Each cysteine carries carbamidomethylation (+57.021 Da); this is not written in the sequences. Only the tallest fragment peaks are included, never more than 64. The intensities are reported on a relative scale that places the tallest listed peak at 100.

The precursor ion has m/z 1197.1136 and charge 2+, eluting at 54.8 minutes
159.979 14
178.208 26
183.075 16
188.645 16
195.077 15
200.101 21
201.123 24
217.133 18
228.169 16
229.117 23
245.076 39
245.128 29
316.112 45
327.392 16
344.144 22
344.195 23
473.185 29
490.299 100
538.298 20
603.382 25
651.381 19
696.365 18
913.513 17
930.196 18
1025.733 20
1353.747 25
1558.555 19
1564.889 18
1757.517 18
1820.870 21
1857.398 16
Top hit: N(deam)IDEAQASPLAQQLFYLPFVK (0.85)
Elemental formula: C112H169N25O33 | Monoisotopic mass: 2392.2315 Da | Error: -7.9 ppm | From protein: Nitrogen-fixing NifU domain protein (Fjoh_1676, A5FJB7) | Residues: 33-53 | Organism: Flavobacterium johnsoniae | Neutral mass: 2392.213 Da
Peak assignments:
mz,ion
490.299,y4
603.382,y5
913.513,y7
1353.747,y11
229.117,b2
344.144,b3
473.185,b4
228.169,y2-H2O
201.123,a2
316.112,DEA internal
344.195,PFV internal
538.298,PLAQQ internal
651.381,PLAQQL internal

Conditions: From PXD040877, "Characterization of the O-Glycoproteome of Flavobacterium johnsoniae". Biological source: Flavobacterium johnsoniae UW101. Experimental condition: strain: UW101; material: soluble fraction; extract: SDS-PAGE gel bands, trypsin digest. Digest: trypsin. The measurements were made on Orbitrap Fusion Lumos.